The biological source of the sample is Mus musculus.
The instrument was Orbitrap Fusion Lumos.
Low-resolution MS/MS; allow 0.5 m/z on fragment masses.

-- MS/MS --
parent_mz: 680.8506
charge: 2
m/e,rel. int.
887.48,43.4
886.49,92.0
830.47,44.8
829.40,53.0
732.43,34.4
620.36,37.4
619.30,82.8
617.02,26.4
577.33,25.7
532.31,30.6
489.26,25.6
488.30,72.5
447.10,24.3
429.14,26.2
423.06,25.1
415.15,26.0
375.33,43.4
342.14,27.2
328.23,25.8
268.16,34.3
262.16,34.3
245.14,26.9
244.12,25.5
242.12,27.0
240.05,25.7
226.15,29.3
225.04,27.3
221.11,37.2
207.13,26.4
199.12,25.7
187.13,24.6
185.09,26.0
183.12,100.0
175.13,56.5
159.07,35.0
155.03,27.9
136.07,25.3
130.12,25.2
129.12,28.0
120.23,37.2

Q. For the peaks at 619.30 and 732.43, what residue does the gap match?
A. For a gap of 113.13, the match is leucine or isoleucine (L/I), with residue mass 113.08.

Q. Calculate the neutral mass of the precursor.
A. 1359.687 Da, from (m/z − 1.00728) × 2.

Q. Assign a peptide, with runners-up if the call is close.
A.
1. [Dehydrated]-EESFGPIMIISR (confidence 0.99)

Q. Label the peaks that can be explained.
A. immonium F (120.23), y1 (175.13), y2-H2O (244.12), y2-NH3 (245.14), y2 (262.16), b3 (328.23), y3 (375.33), y7++ (415.15), a4 (447.10), y4 (488.30), y4 M+1 (489.26), b5 (532.31), y5 (619.30), y5 M+1 (620.36), y6 (732.43), y7 (829.40), y8 (886.49), y8 M+1 (887.48)

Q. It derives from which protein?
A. Cytosolic 10-formyltetrahydrofolate dehydrogenase (Aldh1l1, Q8R0Y6), residues 803 to 814.

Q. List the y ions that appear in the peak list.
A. y1, y2, y3, y4, y5, y6, y7 and y8.

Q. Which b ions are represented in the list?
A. b3 and b5.